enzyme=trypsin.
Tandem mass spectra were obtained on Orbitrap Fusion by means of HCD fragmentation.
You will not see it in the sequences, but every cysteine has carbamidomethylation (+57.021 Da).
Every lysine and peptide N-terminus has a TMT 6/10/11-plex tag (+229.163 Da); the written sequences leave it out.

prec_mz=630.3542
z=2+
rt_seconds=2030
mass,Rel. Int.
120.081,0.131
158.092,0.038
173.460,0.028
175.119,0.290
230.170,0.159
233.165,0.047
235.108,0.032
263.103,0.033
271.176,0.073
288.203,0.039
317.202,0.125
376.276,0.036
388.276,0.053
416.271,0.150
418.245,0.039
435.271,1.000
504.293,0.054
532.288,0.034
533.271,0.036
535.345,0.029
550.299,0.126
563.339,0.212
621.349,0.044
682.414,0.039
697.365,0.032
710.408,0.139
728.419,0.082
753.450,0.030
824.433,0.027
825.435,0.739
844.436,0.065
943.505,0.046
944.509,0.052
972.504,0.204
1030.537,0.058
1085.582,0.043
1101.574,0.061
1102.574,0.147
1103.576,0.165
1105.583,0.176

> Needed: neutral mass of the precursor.
M = (m/z − 1.00728) × 2 = 1258.694 Da.

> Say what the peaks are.
Imm-F = 120.08, y1-NH3 = 158.09, y1 = 175.12, cleaved tag = 230.17, int. FN(deam)-CO = 235.11, int. FN(deam) = 263.10, y2-NH3 = 271.18, y2 = 288.20, b1 = 317.20, a2 = 388.28, b2 = 416.27, y3-NH3 = 418.25, y3 = 435.27, y4-H2O = 532.29, y4-NH3 = 533.27, a3 = 535.35, y4 = 550.30, b3 = 563.34, prec-H2O^2 = 621.35, a4 = 682.41, y5 = 697.37, b4 = 710.41, b5 = 825.44, y6 = 844.44, y7 = 943.51, a6 = 944.51, b6 = 972.50, b7 = 1085.58

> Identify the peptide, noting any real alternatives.
#1 SVFFN(deam)FIR [0.99]

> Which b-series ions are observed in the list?
b1, b2, b3, b4, b5, b6 and b7.

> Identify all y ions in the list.
y1, y2, y3, y4, y5, y6 and y7.